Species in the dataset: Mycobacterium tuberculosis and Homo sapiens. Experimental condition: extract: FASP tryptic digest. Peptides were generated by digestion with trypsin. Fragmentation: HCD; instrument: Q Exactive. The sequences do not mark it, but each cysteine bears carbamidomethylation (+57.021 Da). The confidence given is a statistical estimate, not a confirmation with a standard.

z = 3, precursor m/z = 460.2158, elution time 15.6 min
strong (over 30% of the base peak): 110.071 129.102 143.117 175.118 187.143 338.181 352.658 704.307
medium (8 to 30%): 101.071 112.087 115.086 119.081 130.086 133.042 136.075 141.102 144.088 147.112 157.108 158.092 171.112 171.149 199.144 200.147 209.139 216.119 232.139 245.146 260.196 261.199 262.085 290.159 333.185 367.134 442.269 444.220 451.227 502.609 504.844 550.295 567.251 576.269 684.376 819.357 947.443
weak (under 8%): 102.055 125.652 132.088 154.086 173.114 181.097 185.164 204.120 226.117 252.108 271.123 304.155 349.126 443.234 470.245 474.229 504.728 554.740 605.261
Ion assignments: 175.118 (y1 +R) | 232.139 (y2 +G) | 333.185 (y3 +T) | 576.269 (y5 +DQ) | 819.357 (y7 +NE) | 947.443 (y8 +K) | 474.229 (y8^2+) | 171.112 (b2 +GL) | 157.108 (y1-H2O) | 158.092 (y1-NH3) | 443.234 (y4-H2O) | 444.220 (y4-NH3) | 143.117 (a2) | 101.071 (imm Q) | 102.055 (imm E) | 112.087 (imm R-NH3) | 133.042 (imm C(cam))
ID: GLTCKNEDQTGR (confidence 99%)
Modified residues: only the fixed ones | Explained intensity: 31% | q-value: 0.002 | Source protein: Mucin-5B (MUC5B, Q9HC84) | Protein positions: 1854-1865 | Species: Homo sapiens | Observed mass: 1377.626 Da | Peptide ends: one end was not made by the enzyme | Order not shown by the fragments: G1-L2, T3-C4, N6-E7, D8-Q9